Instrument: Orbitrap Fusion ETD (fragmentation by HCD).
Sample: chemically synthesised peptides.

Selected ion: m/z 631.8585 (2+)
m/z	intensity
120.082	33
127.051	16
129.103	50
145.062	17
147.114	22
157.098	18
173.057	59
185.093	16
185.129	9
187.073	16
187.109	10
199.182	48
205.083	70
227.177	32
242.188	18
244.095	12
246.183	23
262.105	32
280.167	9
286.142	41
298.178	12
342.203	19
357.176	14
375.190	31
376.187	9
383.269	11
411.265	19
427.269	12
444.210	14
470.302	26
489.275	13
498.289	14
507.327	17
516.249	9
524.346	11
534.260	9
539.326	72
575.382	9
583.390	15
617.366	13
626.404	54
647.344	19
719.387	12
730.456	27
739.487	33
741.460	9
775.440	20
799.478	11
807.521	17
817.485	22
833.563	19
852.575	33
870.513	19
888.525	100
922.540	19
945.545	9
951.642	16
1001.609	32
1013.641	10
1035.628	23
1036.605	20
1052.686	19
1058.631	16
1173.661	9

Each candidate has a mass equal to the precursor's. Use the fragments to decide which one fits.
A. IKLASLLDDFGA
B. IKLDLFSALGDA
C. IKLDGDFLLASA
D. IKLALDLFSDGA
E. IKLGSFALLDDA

B

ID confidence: 99%
Explained peaks: 888.525 -> b8, 205.083 -> y2, 286.142 -> int(LGD), 120.082 -> imm. F, 262.105 -> y3, 1001.609 -> b9, 375.190 -> y4, 730.456 -> b6, 470.302 -> b4, 817.485 -> b7, 870.513 -> b8-H2O, 342.203 -> int(LDL), 242.188 -> b2, 187.073 -> y2-H2O, 1058.631 -> b10, 583.390 -> b5, 357.176 -> y4-H2O, 489.275 -> int(LDLF), 244.095 -> y3-H2O, 799.478 -> b7-H2O, 376.187 -> int(DLF), 1173.661 -> b11